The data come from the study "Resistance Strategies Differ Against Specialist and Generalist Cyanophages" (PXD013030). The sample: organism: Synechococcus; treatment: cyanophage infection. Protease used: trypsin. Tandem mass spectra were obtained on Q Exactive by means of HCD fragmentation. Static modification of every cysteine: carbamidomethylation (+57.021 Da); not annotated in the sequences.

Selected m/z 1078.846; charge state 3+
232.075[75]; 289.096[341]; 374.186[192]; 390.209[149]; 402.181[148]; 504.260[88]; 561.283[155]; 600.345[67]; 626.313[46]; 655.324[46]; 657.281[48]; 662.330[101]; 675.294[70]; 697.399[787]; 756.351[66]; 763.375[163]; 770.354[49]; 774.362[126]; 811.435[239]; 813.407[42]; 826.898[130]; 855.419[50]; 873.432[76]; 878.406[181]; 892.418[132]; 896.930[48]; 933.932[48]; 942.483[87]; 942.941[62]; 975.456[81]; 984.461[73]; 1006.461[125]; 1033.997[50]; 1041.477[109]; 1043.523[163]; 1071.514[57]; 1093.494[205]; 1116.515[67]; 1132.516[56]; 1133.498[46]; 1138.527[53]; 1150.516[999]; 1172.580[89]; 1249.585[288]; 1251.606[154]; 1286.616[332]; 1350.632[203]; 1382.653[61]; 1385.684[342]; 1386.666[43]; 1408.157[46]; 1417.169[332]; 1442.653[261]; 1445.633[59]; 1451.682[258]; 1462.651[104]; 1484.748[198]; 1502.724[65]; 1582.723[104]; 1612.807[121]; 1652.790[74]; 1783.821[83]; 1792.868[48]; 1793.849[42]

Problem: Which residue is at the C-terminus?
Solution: Residue: arginine (R).

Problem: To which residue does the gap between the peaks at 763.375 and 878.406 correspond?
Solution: The gap is 115.031, which matches aspartate (D), residue mass 115.027.

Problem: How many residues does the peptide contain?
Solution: The peptide has 31 residues.

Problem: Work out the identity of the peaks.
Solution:
504.260: y4
561.283: y5 +G
662.330: y6 +T
763.375: y7 +T
878.406: y8 +D
1006.461: y9 +Q
1093.494: y10 +S
1150.516: y11 +G
1249.585: y12 +V
1350.632: y13 +T
1451.682: y14 +T
1582.723: y15 +M
1792.868: y17 +PI
896.930: y17 2+
1041.477: y19 2+ +CE
1417.169: y27 2+
232.075: b2 +AC
289.096: b3 +G
402.181: b4 +L
655.324: b7 +PGV
1442.653: b14
770.354: b15 2+ +P
1652.790: b16 +I
826.898: b16 2+
1783.821: b17 +M
892.418: b17 2+
942.941: b18 2+ +T
1071.514: b21 2+ +TVG
1132.516: y11-H2O
1133.498: y11-NH3
1408.157: y27-H2O 2+
933.932: b18-H2O 2+
984.461: b19-H2O 2+
1033.997: b20-H2O 2+
374.186: a4

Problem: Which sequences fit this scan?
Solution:
#1 ACGLPGVRPGTSCEPIMTTVGSQDTTGPMTR | 0.99

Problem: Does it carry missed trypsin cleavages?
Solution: No missed sites.

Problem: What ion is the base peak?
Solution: The ion at m/z 1150.516 is y11, corresponding to the last 11 residues (GSQDTTGPMTR), charge 1+.